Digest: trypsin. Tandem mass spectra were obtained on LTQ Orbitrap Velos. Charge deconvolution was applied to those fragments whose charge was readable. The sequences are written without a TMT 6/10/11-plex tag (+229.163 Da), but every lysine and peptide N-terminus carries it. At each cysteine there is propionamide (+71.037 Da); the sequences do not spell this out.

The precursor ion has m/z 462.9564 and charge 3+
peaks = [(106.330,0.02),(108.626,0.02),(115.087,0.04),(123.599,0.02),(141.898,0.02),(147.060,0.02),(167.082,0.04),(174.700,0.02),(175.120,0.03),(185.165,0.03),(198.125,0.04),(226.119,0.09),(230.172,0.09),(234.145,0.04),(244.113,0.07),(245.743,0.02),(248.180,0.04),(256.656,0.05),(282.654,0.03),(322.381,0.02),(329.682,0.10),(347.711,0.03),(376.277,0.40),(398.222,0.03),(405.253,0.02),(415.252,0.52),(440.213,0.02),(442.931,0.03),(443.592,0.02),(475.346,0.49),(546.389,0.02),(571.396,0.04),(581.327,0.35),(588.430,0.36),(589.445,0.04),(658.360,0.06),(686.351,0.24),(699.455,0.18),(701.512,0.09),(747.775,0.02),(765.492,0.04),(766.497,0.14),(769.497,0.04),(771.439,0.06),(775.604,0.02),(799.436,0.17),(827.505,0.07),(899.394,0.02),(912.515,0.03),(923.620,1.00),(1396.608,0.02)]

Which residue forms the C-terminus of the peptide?
Residue: lysine (K).

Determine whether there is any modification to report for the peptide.
No modifications to list.

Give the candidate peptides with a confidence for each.
GQPCILVK
Probability correct: 99%

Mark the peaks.
m/z 415.252: b2
m/z 475.346: y2
m/z 376.277: y1
m/z 588.430: y3
m/z 686.351: b4
m/z 799.436: b5
m/z 230.172: whole tag
m/z 226.119: internal QP
m/z 701.512: y4
m/z 658.360: a4
m/z 771.439: a5
m/z 198.125: internal QP-CO
m/z 398.222: b2-NH3
m/z 912.515: b6

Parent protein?
Sodium/potassium-transporting ATPase subunit beta-3 (Atp1b3, P97370), residues 167 to 174.

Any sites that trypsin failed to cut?
Missed cleavages: none.